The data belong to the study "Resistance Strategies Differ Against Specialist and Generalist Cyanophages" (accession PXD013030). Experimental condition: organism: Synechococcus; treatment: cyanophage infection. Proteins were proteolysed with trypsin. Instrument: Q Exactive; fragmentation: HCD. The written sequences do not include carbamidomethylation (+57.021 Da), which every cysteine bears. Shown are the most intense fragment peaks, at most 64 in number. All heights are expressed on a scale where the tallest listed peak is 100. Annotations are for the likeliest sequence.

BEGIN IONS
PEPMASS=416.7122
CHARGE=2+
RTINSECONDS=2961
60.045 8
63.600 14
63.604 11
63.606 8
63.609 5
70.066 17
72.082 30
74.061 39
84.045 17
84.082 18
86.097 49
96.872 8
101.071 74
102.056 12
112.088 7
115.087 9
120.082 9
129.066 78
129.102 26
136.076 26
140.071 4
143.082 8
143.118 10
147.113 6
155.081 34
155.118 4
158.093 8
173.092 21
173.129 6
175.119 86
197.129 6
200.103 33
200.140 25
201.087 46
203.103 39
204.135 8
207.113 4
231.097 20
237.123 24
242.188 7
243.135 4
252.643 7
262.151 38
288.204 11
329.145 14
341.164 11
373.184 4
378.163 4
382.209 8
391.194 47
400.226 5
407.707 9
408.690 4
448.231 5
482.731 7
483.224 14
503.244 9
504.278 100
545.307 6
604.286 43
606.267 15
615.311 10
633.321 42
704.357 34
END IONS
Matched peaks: {"y1 +R": 175.119, "y2 +S": 262.151, "y3 +E": 391.194, "y4 +I": 504.278, "y4^2": 252.643, "y5 +E": 633.321, "y6 +A": 704.357, "b2 +GA": 129.066, "b3 +A": 200.103, "b4 +E": 329.145, "y1-17": 158.093, "y3-18": 373.184, "y5-18": 615.311, "a2": 101.071, "precursor-18^2": 407.707, "int. AA-28": 115.087, "int. AA": 143.082, "int. AE-28": 173.092, "int. AE": 201.087, "int. EI": 243.135, "Imm-S": 60.045, "Imm-E-18": 84.045, "Imm-L/I": 86.097, "Imm-E": 102.056, "Imm-R-17": 112.088}
What it could be:
1. GAAEIESR | almost certain
Precursor mass error: +1.4 ppm
Intensity explained: 58%
Bond coverage: 6 of 7
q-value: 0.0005
Observed mass: 831.410 Da
Stretches of unproven order: G1-A2